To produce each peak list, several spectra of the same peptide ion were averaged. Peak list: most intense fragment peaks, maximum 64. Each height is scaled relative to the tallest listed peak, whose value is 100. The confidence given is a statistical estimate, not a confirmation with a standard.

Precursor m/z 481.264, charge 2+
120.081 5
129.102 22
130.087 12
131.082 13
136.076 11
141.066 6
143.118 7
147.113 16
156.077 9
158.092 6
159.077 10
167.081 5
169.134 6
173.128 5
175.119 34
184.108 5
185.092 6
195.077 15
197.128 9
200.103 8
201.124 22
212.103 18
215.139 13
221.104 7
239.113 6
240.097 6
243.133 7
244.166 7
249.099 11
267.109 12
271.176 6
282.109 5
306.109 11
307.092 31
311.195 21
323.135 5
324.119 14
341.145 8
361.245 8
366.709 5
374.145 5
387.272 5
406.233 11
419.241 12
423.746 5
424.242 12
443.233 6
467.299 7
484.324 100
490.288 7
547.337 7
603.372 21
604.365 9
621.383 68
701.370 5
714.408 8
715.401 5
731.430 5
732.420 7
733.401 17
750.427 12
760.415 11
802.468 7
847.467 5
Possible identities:
- NPEHPVIR, probability 0.99
Formula: C42H68N14O12 | Monoisotopic mass: 960.5141 Da | Share of listed intensity explained: 52% | Bond coverage: 6 of 7 | Organism: Escherichia coli | Order taken from the database: V6-I7
Fragment annotation:
| m/z | ion |
|---|---|
| 158.092 | y1-NH3+ |
| 169.134 | int PV-CO |
| 175.119 | y1+ |
| 184.108 | a2+ |
| 195.077 | b2-NH3+ |
| 197.128 | int PV |
| 212.103 | b2+ |
| 239.113 | int EH-CO |
| 249.099 | int EH-H2O |
| 267.109 | int EH |
| 271.176 | y2-NH3+ |
| 311.195 | y5++ |
| 323.135 | b3-H2O+ |
| 324.119 | b3-NH3+ |
| 341.145 | b3+ |
| 366.709 | y6-H2O++ |
| 387.272 | y3+ |
| 424.242 | y7++ |
| 467.299 | y4-NH3+ |
| 484.324 | y4+ |
| 621.383 | y5+ |
| 732.420 | y6-H2O+ |
| 733.401 | y6-NH3+ |
| 750.427 | y6+ |

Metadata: Taxonomy: Escherichia coli. The data were collected using HCD fragmentation.